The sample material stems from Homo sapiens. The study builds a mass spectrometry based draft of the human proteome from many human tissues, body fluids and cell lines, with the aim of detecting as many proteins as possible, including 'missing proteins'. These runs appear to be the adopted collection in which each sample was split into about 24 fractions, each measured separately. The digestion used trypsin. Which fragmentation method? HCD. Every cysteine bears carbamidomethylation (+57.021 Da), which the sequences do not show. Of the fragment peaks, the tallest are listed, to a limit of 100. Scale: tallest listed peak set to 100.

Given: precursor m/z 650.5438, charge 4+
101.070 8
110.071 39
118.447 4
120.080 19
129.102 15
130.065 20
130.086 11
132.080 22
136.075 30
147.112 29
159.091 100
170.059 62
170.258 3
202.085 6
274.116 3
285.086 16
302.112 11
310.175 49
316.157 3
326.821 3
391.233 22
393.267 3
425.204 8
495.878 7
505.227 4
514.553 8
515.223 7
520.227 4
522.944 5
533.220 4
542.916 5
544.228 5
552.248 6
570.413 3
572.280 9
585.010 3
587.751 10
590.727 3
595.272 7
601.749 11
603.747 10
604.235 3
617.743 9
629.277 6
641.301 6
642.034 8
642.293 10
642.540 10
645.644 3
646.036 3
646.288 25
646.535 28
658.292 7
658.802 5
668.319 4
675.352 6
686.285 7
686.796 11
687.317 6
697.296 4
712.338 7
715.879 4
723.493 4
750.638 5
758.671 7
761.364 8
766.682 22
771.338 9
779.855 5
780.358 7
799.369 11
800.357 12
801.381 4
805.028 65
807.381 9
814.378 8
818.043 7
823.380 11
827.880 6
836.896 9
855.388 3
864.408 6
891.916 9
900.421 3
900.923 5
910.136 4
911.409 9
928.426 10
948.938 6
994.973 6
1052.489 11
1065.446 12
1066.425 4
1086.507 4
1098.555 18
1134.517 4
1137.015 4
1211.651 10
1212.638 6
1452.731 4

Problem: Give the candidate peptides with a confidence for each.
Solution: WDYFARDCHHLGIQNNFDYK
Est. probability: 99%

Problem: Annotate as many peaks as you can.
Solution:
ion	m/z
imm(Q)	101.070
imm(H)	110.071
imm(F)	120.080
y1-18	129.102
y1-17	130.086
imm(Y)	136.075
y1	147.112
imm(W)	159.091
a2	274.116
b2	302.112
y2	310.175
y3	425.204
b12^3	520.227
y4	572.280
b9-17^2	617.743
prec-18^4	646.036
prec-17^4	646.288
prec-17^4+i	646.535
y17^3	712.338
y18^3	766.682
b12-17^2	771.338
y6	800.357
y19^3	805.028
y13-18^2	814.378
y13^2	823.380
b13-17^2	827.880
b14^2	900.421
b14^2+i	900.923
y7	928.426

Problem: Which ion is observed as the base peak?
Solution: It is imm(W) at m/z 159.091: the immonium ion of tryptophan.

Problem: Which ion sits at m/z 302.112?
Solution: Peak at m/z 302.112, assigned b2: the first 2 residues (WD), charge 1+.